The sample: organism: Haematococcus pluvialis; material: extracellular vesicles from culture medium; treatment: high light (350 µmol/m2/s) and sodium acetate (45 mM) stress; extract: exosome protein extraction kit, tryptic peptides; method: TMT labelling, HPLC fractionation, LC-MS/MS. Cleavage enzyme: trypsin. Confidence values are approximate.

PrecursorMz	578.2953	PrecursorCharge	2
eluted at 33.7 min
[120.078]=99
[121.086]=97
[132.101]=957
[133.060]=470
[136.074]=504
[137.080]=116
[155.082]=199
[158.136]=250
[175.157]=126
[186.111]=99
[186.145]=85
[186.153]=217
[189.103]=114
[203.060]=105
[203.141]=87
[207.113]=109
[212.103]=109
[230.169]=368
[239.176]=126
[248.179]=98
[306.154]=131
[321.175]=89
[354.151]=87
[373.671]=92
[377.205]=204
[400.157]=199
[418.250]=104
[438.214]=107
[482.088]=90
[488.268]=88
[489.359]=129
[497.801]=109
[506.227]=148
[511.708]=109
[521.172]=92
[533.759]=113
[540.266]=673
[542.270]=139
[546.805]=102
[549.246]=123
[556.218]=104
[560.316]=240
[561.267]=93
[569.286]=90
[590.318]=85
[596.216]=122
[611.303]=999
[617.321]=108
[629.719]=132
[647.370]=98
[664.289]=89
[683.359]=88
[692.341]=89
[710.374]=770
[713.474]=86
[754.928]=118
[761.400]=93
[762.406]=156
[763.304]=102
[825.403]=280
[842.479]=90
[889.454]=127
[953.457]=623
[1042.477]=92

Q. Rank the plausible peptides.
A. [TMT6plex]-M[Oxidation]YAVDQAL - 99%

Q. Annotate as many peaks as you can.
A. y1 (132.101), immonium Y (136.074), y2 (203.141), whole tag (230.169), b1 (377.205), b2 (540.266), parent-H2O++ (569.286), b3 (611.303), b4 (710.374), b5-CH4SO (761.400), b5 (825.403), b6-CH4SO (889.454), b6 (953.457)

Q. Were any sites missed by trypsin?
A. No missed cleavages.